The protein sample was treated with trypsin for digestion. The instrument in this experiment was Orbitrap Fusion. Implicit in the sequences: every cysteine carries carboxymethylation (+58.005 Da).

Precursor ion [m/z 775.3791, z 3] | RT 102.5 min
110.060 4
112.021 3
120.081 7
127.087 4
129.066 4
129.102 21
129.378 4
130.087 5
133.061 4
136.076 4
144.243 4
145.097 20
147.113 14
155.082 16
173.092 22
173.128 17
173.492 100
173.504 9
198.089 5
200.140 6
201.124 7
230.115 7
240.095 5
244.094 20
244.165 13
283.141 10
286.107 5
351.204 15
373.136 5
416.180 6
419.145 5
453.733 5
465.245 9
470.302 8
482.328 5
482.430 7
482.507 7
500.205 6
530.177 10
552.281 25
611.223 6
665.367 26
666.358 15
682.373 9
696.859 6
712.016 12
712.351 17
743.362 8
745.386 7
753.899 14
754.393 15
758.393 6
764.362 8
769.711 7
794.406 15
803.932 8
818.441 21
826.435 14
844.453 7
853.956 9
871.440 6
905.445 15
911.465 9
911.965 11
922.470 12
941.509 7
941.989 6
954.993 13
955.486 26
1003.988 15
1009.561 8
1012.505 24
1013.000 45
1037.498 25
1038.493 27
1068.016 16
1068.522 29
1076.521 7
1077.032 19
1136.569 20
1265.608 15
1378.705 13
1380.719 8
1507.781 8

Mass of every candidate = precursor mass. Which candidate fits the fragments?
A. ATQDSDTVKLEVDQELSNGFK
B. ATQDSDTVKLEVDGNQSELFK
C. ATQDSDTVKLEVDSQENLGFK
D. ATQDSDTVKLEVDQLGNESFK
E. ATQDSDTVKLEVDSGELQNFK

A, ATQDSDTVKLEVDQELSNGFK.

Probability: 0.99
Interpreted peaks: 120.081 Imm-F, 129.102 y1-H2O, 130.087 y1-NH3, 145.097 a2, 147.113 y1, 155.082 b2-H2O, 173.092 b2, 283.141 b3-H2O, 351.204 y3, 373.136 internal DQE, 416.180 b4, 419.145 internal DSDT, 465.245 y4, 470.302 internal VKLE, 552.281 y5, 665.367 y6, 745.386 y13-NH3²⁺, 753.899 y13²⁺, 769.711 precursor-NH3³⁺, 794.406 y7, 853.956 y15²⁺, 905.445 y8-NH3, 911.465 y16²⁺, 911.965 y16²⁺ M+1, 922.470 y8, 954.993 y17²⁺, 955.486 y17²⁺ M+1, 1003.988 y18-NH3²⁺, 1012.505 y18²⁺, 1013.000 y18²⁺ M+1, 1037.498 y9, 1038.493 y9 M+1, 1068.016 y19-NH3²⁺, 1068.522 y19-NH3²⁺ M+1, 1076.521 y19²⁺, 1136.569 y10, 1265.608 y11, 1378.705 y12